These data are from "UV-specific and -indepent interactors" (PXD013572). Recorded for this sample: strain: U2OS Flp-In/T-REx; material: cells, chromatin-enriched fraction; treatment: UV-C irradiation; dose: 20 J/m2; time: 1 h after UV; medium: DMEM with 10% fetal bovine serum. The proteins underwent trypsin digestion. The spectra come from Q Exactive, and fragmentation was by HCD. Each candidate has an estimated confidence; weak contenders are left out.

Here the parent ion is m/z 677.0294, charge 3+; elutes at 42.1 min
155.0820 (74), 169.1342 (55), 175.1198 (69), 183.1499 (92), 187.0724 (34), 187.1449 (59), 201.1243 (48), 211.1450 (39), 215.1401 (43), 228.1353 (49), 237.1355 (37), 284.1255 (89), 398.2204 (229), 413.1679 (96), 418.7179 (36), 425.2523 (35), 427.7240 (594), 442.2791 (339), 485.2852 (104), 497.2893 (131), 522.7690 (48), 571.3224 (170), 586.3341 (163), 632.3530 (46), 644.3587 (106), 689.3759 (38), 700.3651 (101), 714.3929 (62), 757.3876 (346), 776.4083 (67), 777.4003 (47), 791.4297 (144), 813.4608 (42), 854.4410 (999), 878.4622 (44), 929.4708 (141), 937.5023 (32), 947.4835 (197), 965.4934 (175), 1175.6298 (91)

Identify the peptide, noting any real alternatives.
FLHVFFSSPLPGEEPIGR - very strong

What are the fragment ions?
internal PG 155.0820, y1 175.1198, internal PL-CO 183.1499, internal GE 187.0724, internal PL 211.1450, internal HV 237.1355, internal PGE 284.1255, b3 398.2204, internal PGEE 413.1679, y8-H2O^2 418.7179, y4-NH3 425.2523, y8^2 427.7240, y4 442.2791, b4 497.2893, b9-H2O^2 522.7690, y5 571.3224, b5 644.3587, y6 700.3651, y7 757.3876, b6 791.4297, y8 854.4410, b7 878.4622, a8 937.5023, b8-H2O 947.4835, b8 965.4934, b10 1175.6298